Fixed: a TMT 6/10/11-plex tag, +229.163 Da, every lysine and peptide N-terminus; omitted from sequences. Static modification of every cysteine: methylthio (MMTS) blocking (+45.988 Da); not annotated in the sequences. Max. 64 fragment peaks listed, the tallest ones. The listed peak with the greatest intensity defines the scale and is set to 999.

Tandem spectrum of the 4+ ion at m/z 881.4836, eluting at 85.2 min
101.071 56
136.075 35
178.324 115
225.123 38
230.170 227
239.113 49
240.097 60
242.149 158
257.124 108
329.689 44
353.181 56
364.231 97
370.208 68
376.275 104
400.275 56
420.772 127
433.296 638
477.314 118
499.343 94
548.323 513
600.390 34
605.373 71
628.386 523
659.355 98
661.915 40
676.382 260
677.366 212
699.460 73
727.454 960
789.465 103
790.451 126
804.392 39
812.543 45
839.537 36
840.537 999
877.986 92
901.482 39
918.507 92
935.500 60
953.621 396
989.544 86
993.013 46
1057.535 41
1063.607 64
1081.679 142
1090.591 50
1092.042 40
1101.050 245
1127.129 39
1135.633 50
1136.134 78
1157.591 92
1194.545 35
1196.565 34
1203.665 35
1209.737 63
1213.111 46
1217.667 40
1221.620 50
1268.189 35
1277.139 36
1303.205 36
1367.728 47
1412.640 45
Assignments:
y1 +K 376.275
y2 +G 433.296
y3 +D 548.323
y4 +Q(deam) 677.366
y5 +L 790.451
y6 +Q 918.507
y7 +A 989.544
y8 +T 1090.591
y12^2 877.986
y13^2 +D 935.500
y14^2 +D 993.013
y15^2 +E 1057.535
y16^2 +S 1101.050
y17^2 +L 1157.591
y18^2 +Q 1221.620
b2 +GL 400.275
b3 +V 499.343
b4 +E 628.386
b5 +V 727.454
b6 +I 840.537
b7 +I 953.621
b8 +Q 1081.679
b9 +Q 1209.737
b15^2 1063.607
b17^2 +GS 1135.633
b20^2 +YTA 1303.205
y4-18 659.355
y6-17 901.482
y16-18^2 1092.042
y18-17^2 1213.111
y19-17^2 1277.139
b17-17^2 1127.129
a4 600.390
a5 699.460
a6 812.543
int. IQ 242.149
int. QQ 257.124
int. IQQ 370.208
imm Q 101.071
imm Y 136.075
tag ion 230.170
b17^2+i 1136.134
Likeliest peptide: GLVEVIIQQLSEDDKGSYTAQLQ(deam)DGK (70%); or GLVEVIIQQLSEDDKGSYTAQ(deam)LQDGK (30%)
These differ only in where the modification sits.
Protein match: Myomesin-3 (Myom3, A2ABU4)

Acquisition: Organism of origin: Mus musculus. Recorded for this sample: strain: C57BL/6J; material: quadriceps muscle; extract: TiO2 phosphopeptide enrichment (acetyl-lysine flow-through); sex: female; mixed groups: young, aged, aged + Corylin, pooled reference. The enzyme used for digestion was trypsin. The measurements were made on Orbitrap Fusion Lumos.